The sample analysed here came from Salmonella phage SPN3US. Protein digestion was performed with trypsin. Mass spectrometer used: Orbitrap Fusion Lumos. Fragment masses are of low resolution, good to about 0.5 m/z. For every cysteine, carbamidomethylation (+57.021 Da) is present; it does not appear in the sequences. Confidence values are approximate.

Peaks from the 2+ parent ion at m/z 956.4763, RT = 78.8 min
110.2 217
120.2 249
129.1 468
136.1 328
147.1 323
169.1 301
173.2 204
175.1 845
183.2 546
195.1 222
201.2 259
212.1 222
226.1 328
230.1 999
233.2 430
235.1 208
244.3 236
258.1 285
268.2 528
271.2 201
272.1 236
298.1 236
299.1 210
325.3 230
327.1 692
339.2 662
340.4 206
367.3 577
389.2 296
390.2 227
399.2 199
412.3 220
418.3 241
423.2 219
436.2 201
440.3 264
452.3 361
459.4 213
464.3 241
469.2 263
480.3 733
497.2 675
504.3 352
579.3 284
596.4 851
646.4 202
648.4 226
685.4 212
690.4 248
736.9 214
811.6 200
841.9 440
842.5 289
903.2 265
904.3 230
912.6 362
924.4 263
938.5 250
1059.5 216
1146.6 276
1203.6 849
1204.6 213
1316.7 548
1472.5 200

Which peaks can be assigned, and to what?
y1 +R (175.1); y3 +KD (418.3); y5 +TE (648.4); y7 +TY (912.6); y8 +F (1059.5); y9 +S (1146.6); y10 +G (1203.6); y11 +I (1316.7); y13++ +GV (736.9); y15++ +PL (841.9); b2 +DN (230.1); b3 +P (327.1); b4 +L (440.3); b5 +G (497.2); b6 +V (596.4); y2-H2O (272.1); b2-H2O (212.1); b4-NH3 (423.2); b5-NH3 (480.3); b6-NH3 (579.3); a4 (412.3); a5 (469.2); imm(F) (120.2); imm(Y) (136.1); y10 iso1 (1204.6)

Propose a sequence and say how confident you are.
DNPLGVIGSFTYTEKDR (confidence 99%)

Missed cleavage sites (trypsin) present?
Uncut after K15; total 1.

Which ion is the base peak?
m/z 230.1 is labelled b2, which refers to the first 2 residues (DN), charge 1+.

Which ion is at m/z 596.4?
The signal at m/z 596.4 is annotated b6: the first 6 residues (DNPLGV), charge 1+.

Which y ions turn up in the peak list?
y1, y3, y5, y7, y8, y9, y10, y11, y13 and y15.